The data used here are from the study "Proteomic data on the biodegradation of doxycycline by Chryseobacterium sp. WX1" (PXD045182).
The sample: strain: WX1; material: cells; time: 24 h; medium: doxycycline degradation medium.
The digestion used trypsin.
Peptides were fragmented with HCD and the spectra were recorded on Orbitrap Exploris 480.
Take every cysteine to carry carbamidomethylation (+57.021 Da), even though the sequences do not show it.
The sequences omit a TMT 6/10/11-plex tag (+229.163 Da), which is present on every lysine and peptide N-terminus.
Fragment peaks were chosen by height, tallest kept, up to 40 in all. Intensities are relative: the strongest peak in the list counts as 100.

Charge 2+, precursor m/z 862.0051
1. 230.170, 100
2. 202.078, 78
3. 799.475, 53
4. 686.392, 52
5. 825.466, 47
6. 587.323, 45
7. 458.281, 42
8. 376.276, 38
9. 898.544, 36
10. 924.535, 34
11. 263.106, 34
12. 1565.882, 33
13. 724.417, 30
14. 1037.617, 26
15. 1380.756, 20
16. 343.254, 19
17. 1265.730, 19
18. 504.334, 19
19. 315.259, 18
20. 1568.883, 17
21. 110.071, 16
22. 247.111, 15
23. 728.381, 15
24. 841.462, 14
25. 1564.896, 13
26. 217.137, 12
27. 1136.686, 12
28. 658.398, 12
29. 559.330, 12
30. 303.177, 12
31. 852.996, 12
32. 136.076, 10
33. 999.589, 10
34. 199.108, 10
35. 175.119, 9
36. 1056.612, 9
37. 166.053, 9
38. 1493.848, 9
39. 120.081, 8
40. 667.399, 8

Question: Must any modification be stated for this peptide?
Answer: No, none to report.

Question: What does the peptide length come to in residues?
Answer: Residues: 11.

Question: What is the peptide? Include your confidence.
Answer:
- IDEVIVTGYQK [0.99]

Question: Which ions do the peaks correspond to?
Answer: {"376.276": "y1", "504.334": "y2", "667.399": "y3", "724.417": "y4", "825.466": "y5", "924.535": "y6", "1037.617": "y7", "1136.686": "y8", "1265.730": "y9", "1380.756": "y10", "343.254": "b1", "458.281": "b2", "587.323": "b3", "686.392": "b4", "799.475": "b5", "898.544": "b6", "999.589": "b7", "1056.612": "b8", "315.259": "a1", "559.330": "a3", "658.398": "a4", "852.996": "precursor-H2O(2+)", "136.076": "Y immonium", "230.170": "tag ion"}

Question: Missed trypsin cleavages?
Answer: No site was missed.

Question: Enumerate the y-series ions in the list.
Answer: y1, y2, y3, y4, y5, y6, y7, y8, y9 and y10.

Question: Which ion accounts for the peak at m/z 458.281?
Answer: You are looking at b2 at m/z 458.281, which corresponds to the first 2 residues (ID), charge 1+.

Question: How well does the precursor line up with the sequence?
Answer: The calculated value is m/z 862.0057, and the resulting error is -0.7 ppm.